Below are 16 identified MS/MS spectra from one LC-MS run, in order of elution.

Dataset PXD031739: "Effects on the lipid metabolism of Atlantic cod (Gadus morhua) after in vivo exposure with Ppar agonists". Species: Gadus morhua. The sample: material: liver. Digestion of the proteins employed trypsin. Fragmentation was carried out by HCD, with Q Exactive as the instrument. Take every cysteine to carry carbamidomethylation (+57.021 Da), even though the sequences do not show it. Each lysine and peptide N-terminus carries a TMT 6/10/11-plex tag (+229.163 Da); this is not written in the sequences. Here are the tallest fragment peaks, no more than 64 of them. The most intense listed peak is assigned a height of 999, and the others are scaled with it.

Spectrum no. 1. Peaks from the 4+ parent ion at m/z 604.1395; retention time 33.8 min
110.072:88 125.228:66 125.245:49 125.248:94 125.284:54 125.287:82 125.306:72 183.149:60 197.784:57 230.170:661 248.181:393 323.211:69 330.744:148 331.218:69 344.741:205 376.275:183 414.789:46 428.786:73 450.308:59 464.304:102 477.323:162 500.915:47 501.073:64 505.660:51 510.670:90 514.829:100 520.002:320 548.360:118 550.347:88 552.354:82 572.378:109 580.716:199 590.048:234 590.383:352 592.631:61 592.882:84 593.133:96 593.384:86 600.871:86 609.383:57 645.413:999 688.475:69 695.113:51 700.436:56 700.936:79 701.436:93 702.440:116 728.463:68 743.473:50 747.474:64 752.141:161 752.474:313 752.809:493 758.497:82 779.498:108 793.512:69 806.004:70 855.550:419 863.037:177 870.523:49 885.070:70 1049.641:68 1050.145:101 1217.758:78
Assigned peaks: 376.275 (y1 +K); 477.323 (y2 +T); 548.360 (y3 +A); 645.413 (y4 +P); 323.211 (y4^2); 758.497 (y5 +L); 855.550 (y6 +P); 743.473 (y10^2); 863.037 (y13^2 +PAA); 331.218 (b1 +T); 688.475 (b2 +K); 344.741 (b2^2); 428.786 (b4^2 +PA); 464.304 (b5^2 +A); 514.829 (b6^2 +T); 550.347 (b7^2 +A); 600.871 (b8^2 +T); 779.498 (b9^2 +K); 520.002 (b9^3); 552.354 (b10^3 +P); 590.048 (b11^3 +L); 806.004 (y12-NH3^2); 230.170 (cleaved tag); 590.383 (b11^3+i)
Proposed peptide: TKPAATATKPLPATK via the M+1 peak
Posterior probability: 99%
Explained intensity: 54% | Observed mass: 2412.529 Da (M+1 peak)

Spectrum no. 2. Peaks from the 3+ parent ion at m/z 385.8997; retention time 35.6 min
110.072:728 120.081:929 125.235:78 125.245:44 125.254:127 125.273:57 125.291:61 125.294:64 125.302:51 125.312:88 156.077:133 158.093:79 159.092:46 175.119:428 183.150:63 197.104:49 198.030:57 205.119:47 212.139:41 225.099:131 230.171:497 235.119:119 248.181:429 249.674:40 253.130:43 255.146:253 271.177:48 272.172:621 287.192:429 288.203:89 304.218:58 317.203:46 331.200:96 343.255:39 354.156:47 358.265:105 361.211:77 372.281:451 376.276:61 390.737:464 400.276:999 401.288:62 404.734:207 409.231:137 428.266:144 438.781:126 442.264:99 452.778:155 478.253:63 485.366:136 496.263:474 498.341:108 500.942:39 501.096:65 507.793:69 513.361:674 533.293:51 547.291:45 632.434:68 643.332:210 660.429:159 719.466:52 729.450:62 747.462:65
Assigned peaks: 175.119 (y1 +R); 272.172 (y2 +P); 409.231 (y3 +H); 205.119 (y3^2); 496.263 (y4 +S); 643.332 (y5 +F); 287.192 (b1 +G); 400.276 (b2 +I); 513.361 (b3 +L); 660.429 (b4 +F); 747.462 (b5 +S); 158.093 (y1-NH3); 255.146 (y2-NH3); 478.253 (y4-H2O); 729.450 (b5-H2O); 372.281 (a2); 485.366 (a3); 632.434 (a4); 719.466 (a5); 197.104 (int. SH-CO); 225.099 (int. SH); 235.119 (int. HP); 110.072 (immonium H); 120.081 (immonium F); 230.171 (cleaved tag)
Proposed peptide: GILFSHPR
Posterior probability: 99%
Explained intensity: 68% | Observed mass: 1154.677 Da | Cleavage: one end was not made by the enzyme

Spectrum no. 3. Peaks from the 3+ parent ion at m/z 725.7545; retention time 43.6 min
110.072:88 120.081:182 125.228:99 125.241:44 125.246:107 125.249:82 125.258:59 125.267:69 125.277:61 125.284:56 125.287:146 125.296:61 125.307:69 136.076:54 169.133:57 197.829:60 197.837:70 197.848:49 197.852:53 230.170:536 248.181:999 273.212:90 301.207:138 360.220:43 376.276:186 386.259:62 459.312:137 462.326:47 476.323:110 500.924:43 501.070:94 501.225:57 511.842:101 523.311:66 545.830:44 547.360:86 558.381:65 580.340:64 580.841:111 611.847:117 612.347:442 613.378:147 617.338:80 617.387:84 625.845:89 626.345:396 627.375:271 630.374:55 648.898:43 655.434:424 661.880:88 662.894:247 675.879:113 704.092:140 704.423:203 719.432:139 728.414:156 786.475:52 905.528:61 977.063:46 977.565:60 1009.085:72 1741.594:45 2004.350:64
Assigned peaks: 376.276 (y1 +K); 523.311 (y2 +M[Oxidation]); 719.432 (y4 +PV); 360.220 (y4^2); 301.207 (b1 +A); 476.323 (b5^2); 511.842 (b6^2 +A); 547.360 (b7^2 +A); 627.375 (b8^2 +C); 662.894 (b9^2 +A); 728.414 (b10^2 +M); 459.312 (y2-CH4SO); 558.381 (y3-CH4SO); 655.434 (y4-CH4SO); 786.475 (y5-CH4SO); 273.212 (a1); 704.092 (prec-CH4SO^3); 230.170 (cleaved tag); 704.423 (prec-CH4SO^3+i)
Proposed peptide: APKPVAACAMPVM[Oxidation]K via the M+1 peak
Posterior probability: 99%
Explained intensity: 39% | Source protein: NADH-ubiquinone oxidoreductase 75 kDa subunit, mitochondrial (LOC115542279, A0A8C4Z1Y8) | Observed mass: 2174.242 Da (M+1 peak)

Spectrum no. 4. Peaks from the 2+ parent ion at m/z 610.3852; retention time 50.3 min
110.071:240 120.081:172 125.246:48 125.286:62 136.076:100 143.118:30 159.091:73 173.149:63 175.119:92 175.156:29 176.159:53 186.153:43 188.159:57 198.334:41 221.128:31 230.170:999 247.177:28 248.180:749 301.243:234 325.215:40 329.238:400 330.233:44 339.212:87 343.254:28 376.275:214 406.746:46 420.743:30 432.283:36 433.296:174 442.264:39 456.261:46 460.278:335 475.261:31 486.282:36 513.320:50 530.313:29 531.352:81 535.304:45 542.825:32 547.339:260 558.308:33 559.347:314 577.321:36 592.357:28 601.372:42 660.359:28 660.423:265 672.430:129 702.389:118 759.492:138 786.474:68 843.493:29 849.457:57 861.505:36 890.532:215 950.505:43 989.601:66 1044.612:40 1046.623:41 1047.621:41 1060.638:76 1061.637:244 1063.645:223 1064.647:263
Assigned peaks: 376.275 (y1 +K); 433.296 (y2 +G); 547.339 (y3 +N); 660.423 (y4 +L); 759.492 (y5 +V); 890.532 (y6 +M); 329.238 (b1 +V); 460.278 (b2 +M); 559.347 (b3 +V); 672.430 (b4 +L); 786.474 (b5 +N); 843.493 (b6 +G); 530.313 (y3-NH3); 442.264 (b2-H2O); 301.243 (a1); 432.283 (a2); 531.352 (a3); 601.372 (prec-NH3^2); 230.170 (cleaved tag)
Proposed peptide: VMVLNGK via the M+1 peak
Posterior probability: 99%
Explained intensity: 51% | Observed mass: 1218.756 Da (M+1 peak)

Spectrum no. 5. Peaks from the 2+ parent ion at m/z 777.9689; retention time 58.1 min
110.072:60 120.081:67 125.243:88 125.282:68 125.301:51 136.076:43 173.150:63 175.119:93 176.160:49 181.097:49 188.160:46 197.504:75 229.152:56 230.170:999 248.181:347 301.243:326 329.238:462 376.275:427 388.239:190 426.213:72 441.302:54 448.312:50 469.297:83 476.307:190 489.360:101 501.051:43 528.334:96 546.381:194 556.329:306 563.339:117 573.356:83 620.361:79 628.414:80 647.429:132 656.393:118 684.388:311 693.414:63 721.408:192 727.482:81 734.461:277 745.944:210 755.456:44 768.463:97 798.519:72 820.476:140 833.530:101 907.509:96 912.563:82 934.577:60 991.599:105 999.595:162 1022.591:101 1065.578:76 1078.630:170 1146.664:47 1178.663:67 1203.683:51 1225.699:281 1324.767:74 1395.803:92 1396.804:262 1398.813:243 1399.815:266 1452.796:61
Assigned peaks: 376.275 (y1 +K); 489.360 (y2 +L); 546.381 (y3 +G); 647.429 (y4 +T); 734.461 (y5 +S); 833.530 (y6 +V); 934.577 (y7 +T); 991.599 (y8 +G); 1078.630 (y9 +S); 1225.699 (y10 +F); 329.238 (b1 +V); 476.307 (b2 +F); 563.339 (b3 +S); 620.361 (b4 +G); 721.408 (b5 +T); 820.476 (b6 +V); 907.509 (b7 +S); 1065.578 (b9 +TG); 1178.663 (b10 +L); 301.243 (a1); 448.312 (a2); 693.414 (a5); 768.463 (prec-H2O^2); 120.081 (immonium F); 230.170 (cleaved tag)
Proposed peptide: VFSGTVSTGLK via the M+1 peak
Posterior probability: 99%
Explained intensity: 53% | Source protein: Tr-type G domain-containing protein (eef2, A0A8C5CQP6) | Observed mass: 1553.923 Da (M+1 peak)

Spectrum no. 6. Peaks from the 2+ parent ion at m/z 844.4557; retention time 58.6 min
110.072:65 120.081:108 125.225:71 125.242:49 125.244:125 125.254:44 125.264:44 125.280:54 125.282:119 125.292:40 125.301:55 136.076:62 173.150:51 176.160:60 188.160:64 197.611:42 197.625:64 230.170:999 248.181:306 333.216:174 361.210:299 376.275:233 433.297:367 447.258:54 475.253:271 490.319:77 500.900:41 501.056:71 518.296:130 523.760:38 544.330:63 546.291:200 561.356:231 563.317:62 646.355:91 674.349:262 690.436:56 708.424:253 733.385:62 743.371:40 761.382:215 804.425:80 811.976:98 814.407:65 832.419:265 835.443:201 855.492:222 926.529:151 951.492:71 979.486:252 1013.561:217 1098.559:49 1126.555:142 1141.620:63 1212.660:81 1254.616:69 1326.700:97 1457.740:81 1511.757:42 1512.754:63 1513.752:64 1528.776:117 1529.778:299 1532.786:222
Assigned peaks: 376.275 (y1 +K); 433.297 (y2 +G); 561.356 (y3 +Q); 708.424 (y4 +F); 855.492 (y5 +F); 926.529 (y6 +A); 1013.561 (y7 +S); 1141.620 (y8 +Q); 1212.660 (y9 +A); 1326.700 (y10 +N); 361.210 (b1 +M); 475.253 (b2 +N); 546.291 (b3 +A); 674.349 (b4 +Q); 761.382 (b5 +S); 832.419 (b6 +A); 979.486 (b7 +F); 1126.555 (b8 +F); 1254.616 (b9 +Q); 544.330 (y3-NH3); 743.371 (b5-H2O); 814.407 (b6-H2O); 333.216 (a1); 447.258 (a2); 518.296 (a3); 646.355 (a4); 733.385 (a5); 804.425 (a6); 951.492 (a7); 1098.559 (a8); 835.443 (prec-NH3^2); 120.081 (immonium F); 230.170 (cleaved tag)
Proposed peptide: MNAQSAFFQGK via the M+1 peak
Posterior probability: 99%
Explained intensity: 70% | Source protein: Sterol carrier protein 2b (scp2b, A0A8C5D0G5) | Observed mass: 1686.897 Da (M+1 peak)

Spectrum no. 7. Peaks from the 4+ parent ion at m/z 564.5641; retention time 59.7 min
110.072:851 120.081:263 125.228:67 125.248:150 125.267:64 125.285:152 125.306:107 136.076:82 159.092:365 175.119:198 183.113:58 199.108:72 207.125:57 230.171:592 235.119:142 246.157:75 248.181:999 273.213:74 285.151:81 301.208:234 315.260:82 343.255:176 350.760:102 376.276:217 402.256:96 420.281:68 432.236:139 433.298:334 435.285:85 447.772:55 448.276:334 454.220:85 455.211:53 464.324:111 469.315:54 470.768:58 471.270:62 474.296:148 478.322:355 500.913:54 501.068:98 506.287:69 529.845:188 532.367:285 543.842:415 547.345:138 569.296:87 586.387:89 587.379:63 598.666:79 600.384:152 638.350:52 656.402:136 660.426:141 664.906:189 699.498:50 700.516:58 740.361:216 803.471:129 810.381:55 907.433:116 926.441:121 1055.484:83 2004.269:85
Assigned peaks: 175.119 (y1 +R); 246.157 (y2 +A); 432.236 (y3 +W); 569.296 (y4 +H); 285.151 (y4^2); 740.361 (y6 +GN); 926.441 (y7 +W); 1055.484 (y8 +E); 343.255 (b1 +L); 700.516 (b2 +K); 350.760 (b2^2); 478.322 (b5^2 +PGT); 543.842 (b6^2 +M); 600.384 (b7^2 +I); 664.906 (b8^2 +E); 455.211 (y7-NH3^2); 469.315 (b5-H2O^2); 315.260 (a1); 110.072 (immonium H); 159.092 (immonium W); 230.171 (cleaved tag)
Proposed peptide: LKPGTMIEWGNHWAR via the M+1 peak
Posterior probability: 90%
Explained intensity: 43% | Observed mass: 2254.227 Da (M+1 peak)

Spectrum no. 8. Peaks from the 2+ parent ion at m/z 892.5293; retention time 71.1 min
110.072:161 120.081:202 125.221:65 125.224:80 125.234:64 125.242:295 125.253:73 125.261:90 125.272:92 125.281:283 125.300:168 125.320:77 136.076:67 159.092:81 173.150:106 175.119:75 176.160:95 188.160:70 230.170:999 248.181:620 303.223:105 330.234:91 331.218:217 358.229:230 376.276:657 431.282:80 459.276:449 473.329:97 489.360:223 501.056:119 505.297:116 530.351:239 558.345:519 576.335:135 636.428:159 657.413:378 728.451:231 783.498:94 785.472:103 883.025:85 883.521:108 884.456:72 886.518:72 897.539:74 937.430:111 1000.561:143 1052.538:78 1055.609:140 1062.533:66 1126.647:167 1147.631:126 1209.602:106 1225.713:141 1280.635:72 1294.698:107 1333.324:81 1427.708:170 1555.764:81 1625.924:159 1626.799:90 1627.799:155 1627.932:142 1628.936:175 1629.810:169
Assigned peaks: 376.276 (y1 +K); 489.360 (y2 +I); 636.428 (y3 +F); 783.498 (y4 +F); 897.539 (y5 +N); 1055.609 (y7 +GT); 1126.647 (y8 +A); 1225.713 (y9 +V); 331.218 (b1 +T); 459.276 (b2 +Q); 558.345 (b3 +V); 657.413 (b4 +V); 728.451 (b5 +A); 785.472 (b6 +G); 886.518 (b7 +T); 1000.561 (b8 +N); 1147.631 (b9 +F); 1294.698 (b10 +F); 303.223 (a1); 431.282 (a2); 530.351 (a3); 883.025 (prec-H2O^2); 883.521 (prec-NH3^2); 120.081 (immonium F); 230.170 (cleaved tag)
Proposed peptide: TQVVAGTNFFIK via the M+1 peak
Posterior probability: 99%
Explained intensity: 53% | Observed mass: 1783.044 Da (M+1 peak)

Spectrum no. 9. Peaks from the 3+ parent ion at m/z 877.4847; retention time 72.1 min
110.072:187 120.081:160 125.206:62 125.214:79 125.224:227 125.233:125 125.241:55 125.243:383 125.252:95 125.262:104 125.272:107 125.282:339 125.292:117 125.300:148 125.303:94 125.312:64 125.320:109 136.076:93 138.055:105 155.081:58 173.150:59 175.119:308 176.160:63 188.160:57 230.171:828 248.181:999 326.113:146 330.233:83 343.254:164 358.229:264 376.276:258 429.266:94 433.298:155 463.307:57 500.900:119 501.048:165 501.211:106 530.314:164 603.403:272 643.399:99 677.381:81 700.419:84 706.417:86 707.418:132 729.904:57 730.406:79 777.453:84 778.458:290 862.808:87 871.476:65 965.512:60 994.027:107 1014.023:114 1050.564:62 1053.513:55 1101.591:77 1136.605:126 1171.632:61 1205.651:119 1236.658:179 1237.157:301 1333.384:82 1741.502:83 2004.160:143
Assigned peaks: 376.276 (y1 +K); 433.298 (y2 +G); 603.403 (y4 +AV); 1205.651 (y9); 729.904 (y11^2 +PR); 965.512 (y15^2); 994.027 (y16^2 +G); 1050.564 (y17^2 +L); 1136.605 (y19^2 +AT); 358.229 (b1 +Q); 429.266 (b2 +A); 530.314 (b3 +T); 643.399 (b4 +L); 700.419 (b5 +G); 1171.632 (b9); 1014.023 (b16^2); 330.233 (a1); 871.476 (prec-NH3^3); 120.081 (immonium F); 230.171 (cleaved tag); 730.406 (y11^2+i)
Proposed peptide: QATLGPCTIPRPGFWDAVGK via the M+1 peak
Posterior probability: 99%
Explained intensity: 34% | Source protein: Acyl-CoA-binding domain-containing protein 5 (ACBD5, A0A8C4ZPC4) | Observed mass: 2629.432 Da (M+1 peak)

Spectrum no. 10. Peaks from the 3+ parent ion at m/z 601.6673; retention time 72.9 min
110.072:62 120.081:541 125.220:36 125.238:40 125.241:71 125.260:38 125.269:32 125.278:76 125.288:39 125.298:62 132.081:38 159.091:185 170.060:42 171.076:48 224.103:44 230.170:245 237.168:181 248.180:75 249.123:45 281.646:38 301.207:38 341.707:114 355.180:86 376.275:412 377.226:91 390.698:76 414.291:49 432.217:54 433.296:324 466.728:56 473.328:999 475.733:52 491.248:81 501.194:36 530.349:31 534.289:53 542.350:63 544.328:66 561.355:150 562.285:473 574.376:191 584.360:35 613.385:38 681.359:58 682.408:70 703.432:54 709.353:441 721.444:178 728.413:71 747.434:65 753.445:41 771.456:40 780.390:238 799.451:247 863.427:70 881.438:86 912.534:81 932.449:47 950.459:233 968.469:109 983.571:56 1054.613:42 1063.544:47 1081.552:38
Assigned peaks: 376.275 (y1 +K); 473.328 (y2 +P); 237.168 (y2^2); 574.376 (y3 +T); 721.444 (y4 +F); 491.248 (b2 +TC); 562.285 (b3 +A); 709.353 (b4 +F); 780.390 (b5 +A); 881.438 (b6 +T); 968.469 (b7 +S); 1081.552 (b8 +L); 703.432 (y4-H2O); 863.427 (b6-H2O); 950.459 (b7-H2O); 1063.544 (b8-H2O); 534.289 (a3); 681.359 (a4); 249.123 (int. FT); 120.081 (immonium F); 230.170 (cleaved tag)
Proposed peptide: TCAFATSLFTPK via the M+1 peak
Posterior probability: 99%
Explained intensity: 61% | Source protein: Secreted phosphoprotein 24 (A0A8C4YVK4) | Observed mass: 1801.980 Da (M+1 peak)

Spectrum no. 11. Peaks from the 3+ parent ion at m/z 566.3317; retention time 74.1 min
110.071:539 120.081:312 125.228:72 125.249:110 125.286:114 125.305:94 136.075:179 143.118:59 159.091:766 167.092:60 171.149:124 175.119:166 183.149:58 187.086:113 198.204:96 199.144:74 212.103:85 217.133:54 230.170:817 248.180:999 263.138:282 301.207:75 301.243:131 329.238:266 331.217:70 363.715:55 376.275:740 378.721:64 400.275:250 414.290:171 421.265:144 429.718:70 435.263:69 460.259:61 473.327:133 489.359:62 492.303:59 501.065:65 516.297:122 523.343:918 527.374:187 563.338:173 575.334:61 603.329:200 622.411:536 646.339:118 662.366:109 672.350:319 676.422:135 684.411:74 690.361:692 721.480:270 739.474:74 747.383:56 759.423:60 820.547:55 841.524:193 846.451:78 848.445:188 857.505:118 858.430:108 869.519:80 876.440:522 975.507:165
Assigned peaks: 376.275 (y1 +K); 523.343 (y2 +F); 622.411 (y3 +V); 721.480 (y4 +V); 820.547 (y5 +V); 331.217 (b1 +T); 516.297 (b3 +AN); 603.329 (b4 +S); 690.361 (b5 +S); 876.440 (b6 +W); 975.507 (b7 +V); 672.350 (b5-H2O); 858.430 (b6-H2O); 575.334 (a4); 662.366 (a5); 848.445 (a6); 171.149 (int. VV-CO); 199.144 (int. VV); 120.081 (immonium F); 159.091 (immonium W); 230.170 (cleaved tag)
Proposed peptide: TANSSWVVVFK via the M+1 peak
Posterior probability: 99%
Explained intensity: 54% | Source protein: Si:ch211-200p22.4 (si:ch211-200p22.4, A0A8C5C397) | Observed mass: 1695.973 Da (M+1 peak)

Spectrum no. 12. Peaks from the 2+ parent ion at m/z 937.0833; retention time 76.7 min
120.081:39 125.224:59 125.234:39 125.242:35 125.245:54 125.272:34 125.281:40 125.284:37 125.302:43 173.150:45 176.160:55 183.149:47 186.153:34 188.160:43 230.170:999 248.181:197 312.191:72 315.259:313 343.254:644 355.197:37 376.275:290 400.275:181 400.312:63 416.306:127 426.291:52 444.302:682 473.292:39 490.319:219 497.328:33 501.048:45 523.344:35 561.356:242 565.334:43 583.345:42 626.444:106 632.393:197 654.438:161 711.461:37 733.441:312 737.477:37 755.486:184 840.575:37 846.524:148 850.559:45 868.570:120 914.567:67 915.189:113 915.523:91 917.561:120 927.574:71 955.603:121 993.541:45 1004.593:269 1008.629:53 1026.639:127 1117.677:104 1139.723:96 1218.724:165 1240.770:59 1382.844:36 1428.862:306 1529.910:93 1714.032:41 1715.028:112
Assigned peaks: 376.275 (y1 +K); 490.319 (y2 +N); 561.356 (y3 +A); 632.393 (y4 +A); 733.441 (y5 +T); 846.524 (y6 +I); 917.561 (y7 +A); 1004.593 (y8 +S); 1117.677 (y9 +L); 1218.724 (y10 +T); 1428.862 (y12 +PI); 1529.910 (y13 +T); 343.254 (b1 +L); 444.302 (b2 +T); 654.438 (b4 +PI); 755.486 (b5 +T); 868.570 (b6 +L); 955.603 (b7 +S); 1026.639 (b8 +A); 1139.723 (b9 +I); 1240.770 (b10 +T); 1382.844 (b12 +AA); 473.292 (y2-NH3); 426.291 (b2-H2O); 523.344 (b3-H2O); 737.477 (b5-H2O); 850.559 (b6-H2O); 1008.629 (b8-H2O); 315.259 (a1); 416.306 (a2); 626.444 (a4); 840.575 (a6); 927.574 (prec-H2O^2); 312.191 (int. TPI); 583.345 (int. PITLSA); 230.170 (cleaved tag)
Proposed peptide: LTPITLSAITAANK via the M+1 peak
Posterior probability: 99%
Explained intensity: 80% | Source protein: Electron transfer flavoprotein subunit alpha, mitochondrial (ETFA, A0A8C5AEJ8) | Observed mass: 1872.152 Da (M+1 peak)

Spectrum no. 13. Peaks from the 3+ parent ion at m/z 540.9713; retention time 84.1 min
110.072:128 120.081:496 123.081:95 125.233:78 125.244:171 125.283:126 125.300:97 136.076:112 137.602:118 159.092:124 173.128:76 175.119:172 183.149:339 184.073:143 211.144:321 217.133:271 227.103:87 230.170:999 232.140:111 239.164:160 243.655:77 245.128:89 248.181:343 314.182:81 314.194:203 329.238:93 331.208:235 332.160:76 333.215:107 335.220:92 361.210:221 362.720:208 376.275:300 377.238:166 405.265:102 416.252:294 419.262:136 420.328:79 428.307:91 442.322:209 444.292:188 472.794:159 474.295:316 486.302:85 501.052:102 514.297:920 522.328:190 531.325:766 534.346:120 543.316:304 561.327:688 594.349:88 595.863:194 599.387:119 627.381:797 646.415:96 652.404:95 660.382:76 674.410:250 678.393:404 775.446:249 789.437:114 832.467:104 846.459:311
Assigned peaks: 175.119 (y1 +R); 232.140 (y2 +G); 331.208 (y3 +V); 444.292 (y4 +I); 531.325 (y5 +S); 678.393 (y6 +F); 775.446 (y7 +P); 832.467 (y8 +G); 361.210 (b1 +M); 474.295 (b2 +L); 561.327 (b3 +S); 674.410 (b4 +L); 789.437 (b5 +N[Deamidated]); 846.459 (b6 +G); 314.182 (y3-NH3); 514.297 (y5-NH3); 660.382 (y6-H2O); 543.316 (b3-H2O); 333.215 (a1); 646.415 (a4); 217.133 (int. PF-CO); 245.128 (int. PF); 332.160 (int. PFS); 120.081 (immonium F); 230.170 (cleaved tag)
Proposed peptide: MLSLN[Deamidated]GPFSIVGR
Posterior probability: 99%
Explained intensity: 54% | Source protein: Superoxide dismutase [Cu-Zn] (sod1, A0A8C4ZL50) | Observed mass: 1619.892 Da

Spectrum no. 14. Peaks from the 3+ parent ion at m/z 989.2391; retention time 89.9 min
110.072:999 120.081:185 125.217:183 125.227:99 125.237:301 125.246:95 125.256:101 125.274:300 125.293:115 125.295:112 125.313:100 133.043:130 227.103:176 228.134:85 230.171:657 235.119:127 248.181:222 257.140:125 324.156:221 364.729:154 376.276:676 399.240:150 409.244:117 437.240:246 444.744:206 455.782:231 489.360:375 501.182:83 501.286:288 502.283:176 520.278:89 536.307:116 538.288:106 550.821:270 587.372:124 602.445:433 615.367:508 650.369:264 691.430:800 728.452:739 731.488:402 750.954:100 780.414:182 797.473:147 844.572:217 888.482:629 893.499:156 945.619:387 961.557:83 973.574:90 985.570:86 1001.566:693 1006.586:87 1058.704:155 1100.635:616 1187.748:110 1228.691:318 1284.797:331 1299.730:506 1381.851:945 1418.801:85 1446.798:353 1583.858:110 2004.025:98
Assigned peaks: 376.276 (y1 +K); 489.360 (y2 +L); 602.445 (y3 +L); 731.488 (y4 +E); 844.572 (y5 +I); 945.619 (y6 +T); 1058.704 (y7 +I); 1187.748 (y8 +E); 1284.797 (y9 +P); 1381.851 (y10 +P); 691.430 (y10^2); 502.283 (b3 +GNT); 615.367 (b4 +L); 728.452 (b5 +I); 888.482 (b6 +C); 1001.566 (b7 +L); 1100.635 (b8 +V); 1228.691 (b9 +Q); 1299.730 (b10 +A); 1446.798 (b11 +F); 1583.858 (b12 +H); 750.954 (y11-H2O^2); 973.574 (y15-H2O^2); 587.372 (a4); 1418.801 (a11); 227.103 (int. PE); 228.134 (int. VQ); 235.119 (int. HP); 324.156 (int. PPE); 437.240 (int. PPEI); 538.288 (int. PPEIT); 110.072 (immonium H); 120.081 (immonium F); 133.043 (immonium C(cam)); 230.171 (cleaved tag)
Proposed peptide: GNTLICLVQAFHPPEITIELLK via the M+1 peak
Posterior probability: 99%
Explained intensity: 74% | Source protein: Beta-2-microglobulin (B2m-b2, Q9YH63) | Observed mass: 2964.695 Da (M+1 peak)

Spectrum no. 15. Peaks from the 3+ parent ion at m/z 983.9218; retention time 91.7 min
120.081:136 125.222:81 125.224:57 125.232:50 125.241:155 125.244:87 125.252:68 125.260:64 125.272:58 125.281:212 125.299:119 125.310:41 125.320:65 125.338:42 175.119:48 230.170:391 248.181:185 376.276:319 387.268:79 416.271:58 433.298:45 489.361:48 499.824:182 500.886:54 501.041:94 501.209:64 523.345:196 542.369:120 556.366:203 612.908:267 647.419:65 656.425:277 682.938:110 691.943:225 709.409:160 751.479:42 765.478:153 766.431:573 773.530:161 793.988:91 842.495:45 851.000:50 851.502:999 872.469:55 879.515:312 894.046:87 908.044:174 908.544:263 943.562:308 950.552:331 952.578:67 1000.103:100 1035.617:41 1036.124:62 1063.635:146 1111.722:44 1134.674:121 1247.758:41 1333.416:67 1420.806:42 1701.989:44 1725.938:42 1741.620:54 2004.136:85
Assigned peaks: 376.276 (y1 +K); 523.345 (y2 +F); 709.409 (y4 +GE); 766.431 (y5 +G); 879.515 (y6 +I); 950.552 (y7 +A); 1063.635 (y8 +L); 1134.674 (y9 +A); 1247.758 (y10 +I); 416.271 (b2 +SV); 773.530 (b3 +K); 387.268 (b3^2); 499.824 (b5^2 +PQ); 1111.722 (b6 +I); 556.366 (b6^2); 612.908 (b7^2 +L); 656.425 (b8^2 +S); 691.943 (b9^2 +A); 765.478 (b10^2 +F); 793.988 (b11^2 +G); 1701.989 (b12 +D); 851.502 (b12^2); 908.044 (b13^2 +I); 943.562 (b14^2 +A); 1000.103 (b15^2 +L); 1035.617 (b16^2 +A); 647.419 (b8-H2O^2); 682.938 (b9-H2O^2); 842.495 (b12-H2O^2); 120.081 (immonium F); 230.170 (cleaved tag); 908.544 (b13^2+i); 1036.124 (b16^2+i)
Proposed peptide: SVKPQILSAFGDIALAIGGEFK via the M+1 peak
Posterior probability: 99%
Explained intensity: 74% | Observed mass: 2948.744 Da (M+1 peak)

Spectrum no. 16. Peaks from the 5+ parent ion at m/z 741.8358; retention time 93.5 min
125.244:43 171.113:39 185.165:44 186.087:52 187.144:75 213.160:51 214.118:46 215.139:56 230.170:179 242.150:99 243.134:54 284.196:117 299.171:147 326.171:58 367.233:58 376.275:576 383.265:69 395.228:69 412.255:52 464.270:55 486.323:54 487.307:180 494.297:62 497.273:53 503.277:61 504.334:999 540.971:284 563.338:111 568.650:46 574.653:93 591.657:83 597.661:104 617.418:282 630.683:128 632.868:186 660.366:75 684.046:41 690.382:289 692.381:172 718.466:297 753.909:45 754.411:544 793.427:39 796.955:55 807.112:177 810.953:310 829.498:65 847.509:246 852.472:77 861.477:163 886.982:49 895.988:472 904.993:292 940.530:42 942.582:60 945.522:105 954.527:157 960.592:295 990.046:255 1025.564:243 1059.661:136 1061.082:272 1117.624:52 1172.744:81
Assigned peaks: 376.275 (y1 +K); 504.334 (y2 +Q); 617.418 (y3 +L); 718.466 (y4 +T); 847.509 (y5 +E); 960.592 (y6 +L); 1059.661 (y7 +V); 1172.744 (y8 +L); 464.270 (b2 +FS); 563.338 (b3 +V); 692.381 (b4 +E); 793.427 (b5 +T); 632.868 (b7^2 +NK); 690.382 (b8^2 +D); 754.411 (b9^2 +Q); 810.953 (b10^2 +L); 861.477 (b11^2 +T); 904.993 (b12^2 +S); 954.527 (b13^2 +V); 990.046 (b14^2 +A); 1025.564 (b15^2 +A); 1061.082 (b16^2 +A); 1117.624 (b17^2 +L); 486.323 (y2-H2O); 487.307 (y2-NH3); 829.498 (y5-H2O); 942.582 (y6-H2O); 852.472 (b11-H2O^2); 895.988 (b12-H2O^2); 945.522 (b13-H2O^2); 171.113 (int. VA); 185.165 (int. LV-CO); 186.087 (int. QG); 187.144 (int. LT-CO); 213.160 (int. LV); 214.118 (int. AAA); 215.139 (int. LT); 242.150 (int. QL); 243.134 (int. LE); 284.196 (int. GLL); 299.171 (int. LQG); 383.265 (int. GLLV); 412.255 (int. LQGL); 230.170 (cleaved tag)
Proposed peptide: FSVETNKDQLTSVAAALQGLLVLETLQK via the M+1 peak
Posterior probability: 98%
Explained intensity: 83% | Source protein: C-type lectin domain-containing protein (A0A8C5ACS5) | Observed mass: 3704.143 Da (M+1 peak)